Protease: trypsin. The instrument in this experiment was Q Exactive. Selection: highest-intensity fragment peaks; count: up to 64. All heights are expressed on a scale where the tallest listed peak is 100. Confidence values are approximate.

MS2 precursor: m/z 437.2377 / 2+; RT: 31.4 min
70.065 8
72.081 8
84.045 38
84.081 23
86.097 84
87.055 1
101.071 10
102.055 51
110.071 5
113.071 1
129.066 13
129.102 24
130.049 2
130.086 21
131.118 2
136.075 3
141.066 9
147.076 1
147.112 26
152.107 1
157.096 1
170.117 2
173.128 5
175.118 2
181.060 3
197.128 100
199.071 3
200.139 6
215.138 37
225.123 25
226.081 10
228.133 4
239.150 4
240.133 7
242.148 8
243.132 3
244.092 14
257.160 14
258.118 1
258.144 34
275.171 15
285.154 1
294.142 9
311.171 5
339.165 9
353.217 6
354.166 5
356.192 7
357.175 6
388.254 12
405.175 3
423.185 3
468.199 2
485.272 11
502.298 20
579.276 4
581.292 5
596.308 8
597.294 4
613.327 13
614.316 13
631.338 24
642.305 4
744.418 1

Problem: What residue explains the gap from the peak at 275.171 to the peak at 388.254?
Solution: Subtraction gives 113.083, which matches the residue mass of leucine or isoleucine (L/I) (113.084).

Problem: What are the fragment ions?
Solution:
y1	147.112
y2	275.171
y3	388.254
y4	502.298
y5	631.338
y6	744.418
b2	243.132
y1-H2O	129.102
y1-NH3	130.086
y2-H2O	257.160
y2-NH3	258.144
y4-NH3	485.272
y5-H2O	613.327
y5-NH3	614.316
b2-H2O	225.123
b3-H2O	354.166
b5-H2O	581.292
a1	102.055
a2	215.138
NL-CO internal	200.139
EN-H2O internal	226.081
NL internal	228.133
LQ internal	242.148
EN internal	244.092
LEN-H2O internal	339.165
NLQ internal	356.192
LEN internal	357.175
imm E-H2O	84.045
imm K-NH3	84.081
imm L/I	86.097
imm N	87.055
imm Q	101.071

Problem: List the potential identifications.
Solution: ELENLQK
Confidence: 0.99

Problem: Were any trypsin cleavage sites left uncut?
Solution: None.

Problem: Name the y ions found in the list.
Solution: y1, y2, y3, y4, y5 and y6.